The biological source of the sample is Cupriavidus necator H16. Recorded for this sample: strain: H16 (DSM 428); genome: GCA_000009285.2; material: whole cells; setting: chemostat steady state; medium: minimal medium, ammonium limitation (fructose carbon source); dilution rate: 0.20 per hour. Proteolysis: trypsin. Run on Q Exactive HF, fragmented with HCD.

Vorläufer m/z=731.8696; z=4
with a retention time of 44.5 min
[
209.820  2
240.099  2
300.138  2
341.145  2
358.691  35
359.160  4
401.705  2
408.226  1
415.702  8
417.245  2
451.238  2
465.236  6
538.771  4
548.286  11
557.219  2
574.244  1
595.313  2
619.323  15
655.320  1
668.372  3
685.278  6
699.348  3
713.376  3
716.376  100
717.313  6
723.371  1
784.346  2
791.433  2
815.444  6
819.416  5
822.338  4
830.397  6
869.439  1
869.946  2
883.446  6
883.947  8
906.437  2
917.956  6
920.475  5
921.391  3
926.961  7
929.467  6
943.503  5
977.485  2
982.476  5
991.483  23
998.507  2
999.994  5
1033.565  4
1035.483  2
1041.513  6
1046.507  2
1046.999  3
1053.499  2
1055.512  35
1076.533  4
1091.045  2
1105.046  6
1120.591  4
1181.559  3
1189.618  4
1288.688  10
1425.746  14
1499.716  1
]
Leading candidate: MRHYEIVFIVHPDQSEQVPAMIER
Match probability: 0.99
Modified residues: none
Molecular formula: C130H202N36O37S2
Error: +0.7 ppm
From protein: Small ribosomal subunit protein bS6 (rpsF, Q0K9E5)
Protein positions: 1-24
Species: Cupriavidus necator
Precursor neutral mass: 2923.449 Da
Order not shown by the fragments: M1-E5, P12-D13, I22-R24
Fragment annotation: y3 at 417.245; y4 at 548.286; y5 at 619.323; y6 at 716.376; y6 2+ at 358.691; y7 at 815.444; y7 2+ at 408.226; y8 at 943.503; y13 at 1499.716; y17 2+ at 998.507; b5 at 717.313; b5 2+ at 359.160; b6 at 830.397; b6 2+ at 415.702; b7 at 929.467; b7 2+ at 465.236; b8 at 1076.533; b8 2+ at 538.771; b9 at 1189.618; b9 2+ at 595.313; b10 at 1288.688; b11 at 1425.746; b11 2+ at 713.376; b13 2+ at 819.416; b14 2+ at 883.446; b15 2+ at 926.961; b16 2+ at 991.483; b17 2+ at 1055.512; b18 2+ at 1105.046; y6-NH3 at 699.348; b15-H2O 2+ at 917.956; b16-H2O 2+ at 982.476; b17-H2O 2+ at 1046.507; b17-NH3 2+ at 1046.999; PAM internal at 300.138; PDQ internal at 341.145; PDQSE internal at 557.219; PDQSEQ internal at 685.278; b14 2+ M+1 at 883.947